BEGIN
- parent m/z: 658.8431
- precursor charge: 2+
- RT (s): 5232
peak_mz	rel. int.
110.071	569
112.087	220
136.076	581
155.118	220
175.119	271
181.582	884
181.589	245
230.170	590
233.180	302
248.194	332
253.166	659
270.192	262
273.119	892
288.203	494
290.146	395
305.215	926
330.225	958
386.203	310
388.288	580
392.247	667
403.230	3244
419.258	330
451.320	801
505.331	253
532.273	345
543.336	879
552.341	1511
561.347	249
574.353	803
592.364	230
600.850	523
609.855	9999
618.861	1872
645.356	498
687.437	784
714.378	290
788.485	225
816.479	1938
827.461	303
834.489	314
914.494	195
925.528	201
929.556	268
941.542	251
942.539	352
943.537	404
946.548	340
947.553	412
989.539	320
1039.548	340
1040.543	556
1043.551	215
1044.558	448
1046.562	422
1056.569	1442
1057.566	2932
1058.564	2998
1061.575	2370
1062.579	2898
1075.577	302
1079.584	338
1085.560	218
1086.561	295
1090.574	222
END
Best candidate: [TMTpro]-SLS[Phospho]LDELR
How sure: 0.75
Competing matches: [TMTpro]-SLS[Phospho]LEDLR 0.25
The peaks leave doubt about the order of one residue pair.
Peak identities for the first candidate:
immonium R-NH3	112.087
y1+	175.119
y2-H2O+	270.192
y2+	288.203
tag ion	305.215
b1+	392.247
b2+	505.331
y4+	532.273
b3-H3PO4+	574.353
prec-H3PO4++	609.855
y5+	645.356
b4-H3PO4+	687.437
y6-H3PO4+	714.378
y7-H3PO4+	827.461

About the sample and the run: Biological source: Plasmodium falciparum 3D7. The study examines how stimulation loop phosphorylation (T695) and cGMP binding regulate the Plasmodium falciparum cGMP-dependent protein kinase PKG during egress. Schizonts from a PKG-GFP control line and rapamycin-treated T695A and T695E mutant lines were synchronised with compound 2, released for 15 minutes, and profiled by TMTpro 18-plex phosphoproteomics. All conditions are mixed in each run. Recorded for this sample: strain: 3D7; material: schizonts; treatment: compound 2 for 2 h then washout for 15 min; extract: phosphopeptides (SMOAC TiO2 and Fe-NTA), high pH reversed-phase fraction; tmt mix: PKG-GFP control, pkg T695A and pkg T695E lines (rapamycin treated), 3 biological x 2 technical replicates; fraction: 4. For digestion, trypsin was used. Tandem mass spectra were obtained on Orbitrap Eclipse by means of HCD fragmentation.